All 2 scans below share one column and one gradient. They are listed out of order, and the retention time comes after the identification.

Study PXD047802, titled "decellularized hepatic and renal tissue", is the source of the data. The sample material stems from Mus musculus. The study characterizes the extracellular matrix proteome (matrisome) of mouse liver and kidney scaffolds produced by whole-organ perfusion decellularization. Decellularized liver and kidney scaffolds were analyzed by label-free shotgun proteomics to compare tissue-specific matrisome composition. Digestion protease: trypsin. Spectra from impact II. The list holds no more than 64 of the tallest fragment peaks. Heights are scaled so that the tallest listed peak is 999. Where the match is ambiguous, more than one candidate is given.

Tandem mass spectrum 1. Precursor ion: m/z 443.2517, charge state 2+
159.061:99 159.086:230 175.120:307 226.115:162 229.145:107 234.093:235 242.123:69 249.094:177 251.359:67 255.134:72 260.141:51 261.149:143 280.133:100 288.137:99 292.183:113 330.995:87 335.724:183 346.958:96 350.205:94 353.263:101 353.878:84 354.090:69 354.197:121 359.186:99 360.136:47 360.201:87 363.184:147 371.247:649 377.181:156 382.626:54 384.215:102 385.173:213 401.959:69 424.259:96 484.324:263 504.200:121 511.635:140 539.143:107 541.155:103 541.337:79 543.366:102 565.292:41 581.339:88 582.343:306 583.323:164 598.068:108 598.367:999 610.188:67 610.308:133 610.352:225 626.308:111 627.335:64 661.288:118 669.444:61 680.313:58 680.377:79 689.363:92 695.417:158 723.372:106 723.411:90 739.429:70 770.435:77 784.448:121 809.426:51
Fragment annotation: y(1) (175.120), y(3) (371.247), y(4) (484.324), y(5) (598.367), y(6) (784.448), b(2) (288.137), y(5)-NH3 (581.339), y(6)-NH3++ (384.215), a(2) (260.141), NIPV internal (424.259)
Possible identities:
1. TWNIPVR (prob. 98%)
Retention time: 47.2 min

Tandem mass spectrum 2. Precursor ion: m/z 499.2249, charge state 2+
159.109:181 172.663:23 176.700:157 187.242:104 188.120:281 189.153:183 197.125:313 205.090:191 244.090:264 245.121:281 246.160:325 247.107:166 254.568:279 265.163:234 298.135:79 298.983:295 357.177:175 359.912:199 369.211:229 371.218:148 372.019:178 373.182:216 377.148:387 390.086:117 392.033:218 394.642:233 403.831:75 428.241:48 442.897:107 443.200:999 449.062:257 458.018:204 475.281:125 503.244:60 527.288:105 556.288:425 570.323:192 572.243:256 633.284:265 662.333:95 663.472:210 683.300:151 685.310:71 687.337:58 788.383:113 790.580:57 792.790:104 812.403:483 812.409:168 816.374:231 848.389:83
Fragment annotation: b(4) (443.200), b(5) (556.288), b(6) (687.337), b(7) (816.374)
Possible identities:
1. GRNDLMEY (prob. 90%)
Retention time: 35.3 min